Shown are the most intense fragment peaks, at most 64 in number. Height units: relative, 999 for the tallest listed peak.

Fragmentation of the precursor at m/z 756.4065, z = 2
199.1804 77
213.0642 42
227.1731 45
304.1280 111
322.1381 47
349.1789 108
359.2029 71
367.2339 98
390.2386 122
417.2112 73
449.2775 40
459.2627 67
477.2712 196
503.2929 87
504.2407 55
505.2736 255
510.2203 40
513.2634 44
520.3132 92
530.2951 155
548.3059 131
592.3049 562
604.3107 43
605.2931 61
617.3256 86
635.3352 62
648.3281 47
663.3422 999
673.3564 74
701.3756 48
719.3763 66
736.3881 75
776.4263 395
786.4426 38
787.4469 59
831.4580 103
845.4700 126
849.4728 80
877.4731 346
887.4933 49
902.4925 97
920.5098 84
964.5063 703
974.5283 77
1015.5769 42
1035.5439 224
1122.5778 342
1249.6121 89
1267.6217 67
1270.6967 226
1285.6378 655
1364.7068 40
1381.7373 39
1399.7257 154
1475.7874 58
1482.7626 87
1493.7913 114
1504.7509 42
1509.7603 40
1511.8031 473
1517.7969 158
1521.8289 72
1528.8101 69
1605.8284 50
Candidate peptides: {"LIYSASTLASGVSSR": 0.99}
Matched intensity: 73%; Bonds covered: 10 of 14; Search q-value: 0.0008; Neutral mass: 1510.798 Da; Cleavage: one end was not made by the enzyme; Order not fixed by the main ion series: G11-V12, S13-R15
What each peak is: 199.1804 is a2, 227.1731 is b2, 304.1280 is internal YSA-H2O, 322.1381 is internal YSA, 349.1789 is y3, 390.2386 is b3, 449.2775 is a4, 459.2627 is b4-H2O, 477.2712 is b4, 505.2736 is y5, 520.3132 is a5, 530.2951 is b5-H2O, 548.3059 is b5, 592.3049 is y6, 617.3256 is b6-H2O, 635.3352 is b6, 663.3422 is y7, 736.3881 is b7, 776.4263 is y8, 831.4580 is b8-H2O, 849.4728 is b8, 877.4731 is y9, 902.4925 is b9-H2O, 920.5098 is b9, 964.5063 is y10, 1035.5439 is y11, 1122.5778 is y12, 1267.6217 is y13-H2O, 1285.6378 is y13, 1511.8031 is p

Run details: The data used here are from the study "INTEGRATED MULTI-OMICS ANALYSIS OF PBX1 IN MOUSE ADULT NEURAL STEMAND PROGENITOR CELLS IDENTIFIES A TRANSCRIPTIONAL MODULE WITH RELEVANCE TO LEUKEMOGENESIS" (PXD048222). Sample from Mus musculus. Enzyme used for proteolysis: trypsin. Spectrometer: timsTOF Pro 2. Multiply charged fragments may be listed at their singly charged m/z, since the data were charge-deconvoluted.